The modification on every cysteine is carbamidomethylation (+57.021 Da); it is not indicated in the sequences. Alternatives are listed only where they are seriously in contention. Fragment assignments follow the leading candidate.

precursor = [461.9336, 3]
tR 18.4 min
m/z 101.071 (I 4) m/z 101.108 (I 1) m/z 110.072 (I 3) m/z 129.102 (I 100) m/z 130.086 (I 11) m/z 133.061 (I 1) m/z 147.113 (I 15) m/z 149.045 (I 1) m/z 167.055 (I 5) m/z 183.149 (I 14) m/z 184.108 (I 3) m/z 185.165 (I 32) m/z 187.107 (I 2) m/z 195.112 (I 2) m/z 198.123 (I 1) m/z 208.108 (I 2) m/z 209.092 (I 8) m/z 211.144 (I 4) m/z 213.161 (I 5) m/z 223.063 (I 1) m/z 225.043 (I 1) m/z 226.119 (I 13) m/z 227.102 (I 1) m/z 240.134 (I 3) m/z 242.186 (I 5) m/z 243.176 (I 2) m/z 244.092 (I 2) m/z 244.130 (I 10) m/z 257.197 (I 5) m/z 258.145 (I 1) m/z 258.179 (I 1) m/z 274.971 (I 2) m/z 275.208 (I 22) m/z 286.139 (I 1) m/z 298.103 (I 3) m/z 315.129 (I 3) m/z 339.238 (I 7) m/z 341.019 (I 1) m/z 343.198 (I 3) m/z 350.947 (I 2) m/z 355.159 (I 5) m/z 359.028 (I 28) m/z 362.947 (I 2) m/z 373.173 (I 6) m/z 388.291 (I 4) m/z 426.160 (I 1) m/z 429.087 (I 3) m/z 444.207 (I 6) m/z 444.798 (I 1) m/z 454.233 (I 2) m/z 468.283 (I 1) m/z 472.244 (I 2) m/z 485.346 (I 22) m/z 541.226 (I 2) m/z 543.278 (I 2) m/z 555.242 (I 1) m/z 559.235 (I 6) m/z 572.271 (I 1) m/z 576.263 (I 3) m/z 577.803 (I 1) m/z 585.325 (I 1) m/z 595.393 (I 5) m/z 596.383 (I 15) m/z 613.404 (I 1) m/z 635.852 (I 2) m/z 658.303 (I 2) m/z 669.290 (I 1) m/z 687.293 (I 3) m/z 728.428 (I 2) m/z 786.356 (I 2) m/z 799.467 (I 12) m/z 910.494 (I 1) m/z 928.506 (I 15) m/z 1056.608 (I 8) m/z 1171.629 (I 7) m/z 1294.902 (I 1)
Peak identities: Imm-Q = 101.071; Imm-K = 101.108; y1-H2O = 129.102; y1-NH3 = 130.086; y1 = 147.113; a2 = 185.165; b2 = 213.161; y4^2+ = 243.176; y2-H2O = 257.197; y2-NH3 = 258.179; y2 = 275.208; int ADQ = 315.129; int PIK = 339.238; int VDK = 343.198; int DKE-H2O = 355.159; int DKE = 373.173; y3 = 388.291; int DKEA = 444.207; int DQPI = 454.233; int VDKE = 472.244; y4 = 485.346; y10-NH3^2+ = 577.803; b5 = 585.325; y5-NH3 = 596.383; y5 = 613.404; y11^2+ = 635.852; y6 = 728.428; y7 = 799.467; y8-H2O = 910.494; y8 = 928.506; y9 = 1056.608; y10 = 1171.629
Candidates, best first:
1) IVDKEADQPIKK (prob. 0.99)
Modified residues: none | Formula: C61H106N16O20 | Explained intensity: 67% | Bond coverage: 11 of 11 | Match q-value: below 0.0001 | Neutral mass: 1382.779 Da

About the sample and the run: Experimental condition: material: cell pellet. Protein cleavage by trypsin. The measurements were made on Q Exactive.